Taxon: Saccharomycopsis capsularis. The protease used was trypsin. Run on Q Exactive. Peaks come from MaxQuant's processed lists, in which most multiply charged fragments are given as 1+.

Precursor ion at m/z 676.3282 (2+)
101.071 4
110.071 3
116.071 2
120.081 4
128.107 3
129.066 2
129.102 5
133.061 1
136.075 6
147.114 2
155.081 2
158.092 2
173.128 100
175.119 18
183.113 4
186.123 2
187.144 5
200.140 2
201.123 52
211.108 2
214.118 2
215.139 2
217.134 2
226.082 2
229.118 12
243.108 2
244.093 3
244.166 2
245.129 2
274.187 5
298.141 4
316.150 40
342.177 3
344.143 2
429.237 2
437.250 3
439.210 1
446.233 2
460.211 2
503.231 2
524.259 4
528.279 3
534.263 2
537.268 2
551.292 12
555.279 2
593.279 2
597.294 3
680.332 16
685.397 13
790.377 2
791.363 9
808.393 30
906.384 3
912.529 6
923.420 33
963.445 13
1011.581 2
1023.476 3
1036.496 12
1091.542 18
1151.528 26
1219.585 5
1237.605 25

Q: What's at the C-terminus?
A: Arginine, symbol R.

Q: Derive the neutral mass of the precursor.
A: It comes to 1350.642 Da, via (m/z − 1.00728) × 2.

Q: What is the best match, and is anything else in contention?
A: SLDLDQENYVR [0.99]

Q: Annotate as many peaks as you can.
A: 175.119 y1, 274.187 y2, 437.250 y3, 551.292 y4, 680.332 y5, 808.393 y6, 923.420 y7, 1036.496 y8, 1151.528 y9, 201.123 b2, 316.150 b3, 429.237 b4, 158.092 y1-NH3, 534.263 y4-NH3, 790.377 y6-H2O, 791.363 y6-NH3, 183.113 b2-H2O, 298.141 b3-H2O, 173.128 a2, 229.118 int. LD, 244.093 int. DQ, 344.143 int. DLD, 101.071 imm(Q), 136.075 imm(Y)

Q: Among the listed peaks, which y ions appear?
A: y1, y2, y3, y4, y5, y6, y7, y8 and y9.

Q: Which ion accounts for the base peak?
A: m/z 173.128 is a2: the first 2 residues (SL), charge 1+, minus CO.

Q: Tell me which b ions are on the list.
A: b2, b3 and b4.